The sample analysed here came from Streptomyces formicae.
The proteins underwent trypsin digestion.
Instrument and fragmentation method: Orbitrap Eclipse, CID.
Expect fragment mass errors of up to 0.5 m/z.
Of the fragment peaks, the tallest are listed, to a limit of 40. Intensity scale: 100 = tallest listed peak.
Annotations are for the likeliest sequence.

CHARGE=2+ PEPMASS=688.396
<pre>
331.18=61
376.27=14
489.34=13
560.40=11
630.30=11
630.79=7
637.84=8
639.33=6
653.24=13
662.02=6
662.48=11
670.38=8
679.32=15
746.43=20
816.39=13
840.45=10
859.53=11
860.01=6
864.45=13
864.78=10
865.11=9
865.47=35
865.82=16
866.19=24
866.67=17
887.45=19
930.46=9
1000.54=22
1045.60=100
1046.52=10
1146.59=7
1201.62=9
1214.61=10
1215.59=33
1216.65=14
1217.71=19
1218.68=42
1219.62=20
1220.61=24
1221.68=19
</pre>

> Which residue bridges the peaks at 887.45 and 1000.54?
For a gap of 113.09, the match is leucine or isoleucine (L/I), with residue mass 113.08.

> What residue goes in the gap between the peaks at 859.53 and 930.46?
The match is alanine (A): gap 70.93, residue mass 71.04.

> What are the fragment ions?
1045.60  b8
331.18  y3
1000.54  y10
746.43  b5
887.45  y9
679.32  precursor-H2O++
376.27  b1
816.39  y8
489.34  b2
630.30  y6
560.40  b3
859.53  b6
1046.52  b8 M+1
1201.62  b10
930.46  b7

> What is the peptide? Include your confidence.
(+304.21)-ALAGELADGVR
Probability: 99%
Other contenders: none

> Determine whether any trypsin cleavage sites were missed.
No.

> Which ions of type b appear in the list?
b1, b2, b3, b5, b6, b7, b8 and b10.